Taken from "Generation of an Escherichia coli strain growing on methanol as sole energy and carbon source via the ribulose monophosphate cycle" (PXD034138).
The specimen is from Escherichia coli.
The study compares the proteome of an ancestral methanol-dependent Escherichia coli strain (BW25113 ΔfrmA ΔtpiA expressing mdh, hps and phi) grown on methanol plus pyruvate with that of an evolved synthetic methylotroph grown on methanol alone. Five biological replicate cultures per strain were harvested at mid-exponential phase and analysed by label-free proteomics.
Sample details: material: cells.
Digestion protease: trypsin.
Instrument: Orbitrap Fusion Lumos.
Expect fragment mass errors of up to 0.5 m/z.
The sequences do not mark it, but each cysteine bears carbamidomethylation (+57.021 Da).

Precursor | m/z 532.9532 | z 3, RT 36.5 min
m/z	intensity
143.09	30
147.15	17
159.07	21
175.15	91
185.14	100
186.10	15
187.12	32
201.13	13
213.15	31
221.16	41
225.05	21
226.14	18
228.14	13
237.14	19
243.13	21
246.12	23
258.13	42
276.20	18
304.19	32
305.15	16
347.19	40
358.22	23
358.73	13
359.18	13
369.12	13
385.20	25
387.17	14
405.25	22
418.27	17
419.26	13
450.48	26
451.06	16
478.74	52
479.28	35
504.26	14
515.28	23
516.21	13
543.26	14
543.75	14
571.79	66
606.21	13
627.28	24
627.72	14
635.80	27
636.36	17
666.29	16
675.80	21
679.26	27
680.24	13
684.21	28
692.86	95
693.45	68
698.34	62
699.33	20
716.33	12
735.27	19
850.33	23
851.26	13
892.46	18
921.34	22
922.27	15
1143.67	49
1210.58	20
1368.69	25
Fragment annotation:
175.15,y1 +R
358.22,y6++
450.48,y8++ +AI
478.74,y9++ +G
543.75,y10++ +E
571.79,y11++ +G
635.80,y12++ +Q
692.86,y13++ +N
213.15,b2 +VI
698.34,b7
385.20,b8++ +A
185.14,a2
699.33,b7 isotope
Candidates, best first:
- VINQGEGAIPARTDR - 0.99
Precursor mass error: -0.1 ppm | Explained intensity: 36% | Backbone bonds with an ion: 9 of 14 | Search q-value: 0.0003 | From protein: FKBP-type 22 kDa peptidyl-prolyl cis-trans isomerase (fklB, P0A9L3) | Residues: 108-122 | Neutral mass: 1595.838 Da | Order not fixed by the main ion series: V1-I2, P10-D14